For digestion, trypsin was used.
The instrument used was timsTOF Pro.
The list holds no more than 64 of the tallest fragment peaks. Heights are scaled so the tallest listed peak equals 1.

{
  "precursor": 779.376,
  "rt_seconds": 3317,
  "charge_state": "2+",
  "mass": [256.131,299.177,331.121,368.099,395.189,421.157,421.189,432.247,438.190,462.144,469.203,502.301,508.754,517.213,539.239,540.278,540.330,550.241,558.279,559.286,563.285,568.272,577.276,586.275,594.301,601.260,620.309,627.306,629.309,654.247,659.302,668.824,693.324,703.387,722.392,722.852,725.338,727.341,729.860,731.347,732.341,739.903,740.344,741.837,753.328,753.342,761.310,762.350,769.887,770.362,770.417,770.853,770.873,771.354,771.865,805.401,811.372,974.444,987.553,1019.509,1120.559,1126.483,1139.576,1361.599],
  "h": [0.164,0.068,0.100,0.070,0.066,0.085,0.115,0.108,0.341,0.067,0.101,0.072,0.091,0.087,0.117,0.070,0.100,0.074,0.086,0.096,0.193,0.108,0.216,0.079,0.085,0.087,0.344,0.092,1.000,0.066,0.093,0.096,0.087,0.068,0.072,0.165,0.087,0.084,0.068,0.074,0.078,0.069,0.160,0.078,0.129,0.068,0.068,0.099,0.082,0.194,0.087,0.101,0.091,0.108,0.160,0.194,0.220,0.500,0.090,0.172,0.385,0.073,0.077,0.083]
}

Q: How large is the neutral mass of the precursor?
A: Neutral mass: 1556.737 Da; formula: (m/z − 1.00728) × 2.

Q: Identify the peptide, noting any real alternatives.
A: NWHTDVIEMN[+0.9840]GIK [probable, 90%]

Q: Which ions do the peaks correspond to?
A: 421.157 b3-NH3 | 432.247 y4 | 438.190 b3 | 539.239 b4 | 563.285 y5 | 620.309 y11-H2O++ | 629.309 y11++ | 725.338 a6 | 753.328 b6 | 770.362 precursor-H2O++ | 770.853 precursor-NH3++ | 771.354 precursor-NH3++ 13C | 805.401 y7 | 1019.509 y9 | 1120.559 y10 | 1126.483 b9

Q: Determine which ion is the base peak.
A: The peak at m/z 629.309 belongs to y11++, i.e. the last 11 residues (HTDVIEMNGIK), charge 2+.

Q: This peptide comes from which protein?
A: Active breakpoint cluster region-related protein (ABR, Q12979), residues 607 to 619.